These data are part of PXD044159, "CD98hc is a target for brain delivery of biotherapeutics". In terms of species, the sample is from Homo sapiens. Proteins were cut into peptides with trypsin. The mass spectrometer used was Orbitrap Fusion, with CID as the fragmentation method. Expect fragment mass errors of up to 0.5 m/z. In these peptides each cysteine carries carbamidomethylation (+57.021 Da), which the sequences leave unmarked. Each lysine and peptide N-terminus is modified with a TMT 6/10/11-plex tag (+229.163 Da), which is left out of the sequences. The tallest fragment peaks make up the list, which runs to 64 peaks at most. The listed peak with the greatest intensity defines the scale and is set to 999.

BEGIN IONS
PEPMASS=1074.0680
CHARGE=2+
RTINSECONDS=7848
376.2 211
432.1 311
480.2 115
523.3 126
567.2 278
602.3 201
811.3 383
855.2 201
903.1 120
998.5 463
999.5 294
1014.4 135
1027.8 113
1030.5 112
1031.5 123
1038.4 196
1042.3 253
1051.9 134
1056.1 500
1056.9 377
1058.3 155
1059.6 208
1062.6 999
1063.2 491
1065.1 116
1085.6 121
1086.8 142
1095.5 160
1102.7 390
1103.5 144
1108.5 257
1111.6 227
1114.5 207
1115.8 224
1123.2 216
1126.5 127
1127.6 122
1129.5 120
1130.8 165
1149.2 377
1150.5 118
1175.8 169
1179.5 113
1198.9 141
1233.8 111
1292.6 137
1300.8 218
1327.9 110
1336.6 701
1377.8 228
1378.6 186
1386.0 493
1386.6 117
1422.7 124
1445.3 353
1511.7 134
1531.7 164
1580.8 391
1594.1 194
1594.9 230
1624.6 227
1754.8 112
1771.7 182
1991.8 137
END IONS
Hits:
* YSSPFPCTGGEVIFK (confidence 99%)
Molecular formula: C94[13C]8H153N19[15N]2O27S
Monoisotopic mass: 2146.1175 Da
Precursor error: +1.9 ppm
Explained intensity: 27%
Organism: Homo sapiens
Observed mass: 2146.121 Da
Order not fixed by the main ion series: P4-F5, P6-V12
Peaks accounted for: y8-NH3 1062.6, y10 1336.6, y12 1580.8, b5 811.3, b3 567.2, b13 1624.6, y1 376.2, b14 1771.7, b12 1511.7, y2 523.3, precursor-H2O++ 1065.1, b2 480.2, y14 1754.8